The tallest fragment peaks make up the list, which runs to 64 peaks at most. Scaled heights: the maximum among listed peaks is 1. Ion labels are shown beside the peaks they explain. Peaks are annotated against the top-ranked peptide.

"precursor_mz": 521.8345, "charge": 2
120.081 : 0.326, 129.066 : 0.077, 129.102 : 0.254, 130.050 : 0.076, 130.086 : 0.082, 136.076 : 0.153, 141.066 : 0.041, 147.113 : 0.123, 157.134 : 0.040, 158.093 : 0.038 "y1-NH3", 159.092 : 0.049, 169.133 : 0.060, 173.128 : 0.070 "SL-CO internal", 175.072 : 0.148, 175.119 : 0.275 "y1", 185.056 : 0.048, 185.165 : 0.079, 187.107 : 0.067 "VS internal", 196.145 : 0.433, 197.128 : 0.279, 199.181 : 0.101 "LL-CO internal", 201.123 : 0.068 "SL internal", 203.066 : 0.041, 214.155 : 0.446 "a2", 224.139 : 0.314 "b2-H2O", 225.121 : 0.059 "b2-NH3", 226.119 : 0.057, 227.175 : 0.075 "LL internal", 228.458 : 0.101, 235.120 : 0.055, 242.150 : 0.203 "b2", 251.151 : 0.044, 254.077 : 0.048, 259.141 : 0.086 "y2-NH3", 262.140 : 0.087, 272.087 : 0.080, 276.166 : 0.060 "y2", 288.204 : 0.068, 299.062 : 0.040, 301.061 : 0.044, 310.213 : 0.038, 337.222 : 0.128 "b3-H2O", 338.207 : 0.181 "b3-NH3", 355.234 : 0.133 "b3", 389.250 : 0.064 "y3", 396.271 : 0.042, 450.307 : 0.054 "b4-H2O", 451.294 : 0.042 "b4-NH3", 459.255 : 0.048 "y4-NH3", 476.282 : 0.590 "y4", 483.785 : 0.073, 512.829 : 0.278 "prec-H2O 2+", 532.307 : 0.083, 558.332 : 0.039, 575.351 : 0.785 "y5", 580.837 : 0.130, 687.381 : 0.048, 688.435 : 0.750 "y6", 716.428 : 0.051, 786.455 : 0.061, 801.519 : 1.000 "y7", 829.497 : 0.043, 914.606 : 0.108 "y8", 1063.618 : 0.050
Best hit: QLLLVSLTR [very strong, 99%]
Chemical formula: C47H87N13O13
Calculated monoisotopic mass: 1041.6546 Da
Mass error: -0.2 ppm
Intensity explained: 63%
From protein: Unhealthy ribosome biogenesis protein 2 homolog (URB2, Q14146)
Measured neutral mass: 1041.654 Da
Residues whose order the peaks leave open: none

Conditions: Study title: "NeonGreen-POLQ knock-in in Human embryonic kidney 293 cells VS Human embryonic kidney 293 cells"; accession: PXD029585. Biological source: Homo sapiens. The sample: strain: HEK-293T; material: nuclear extract; extract: mNeonGreen-Trap immunoprecipitation. Enzymatic digestion was performed using trypsin. Run on Orbitrap Exploris 480, fragmented with HCD.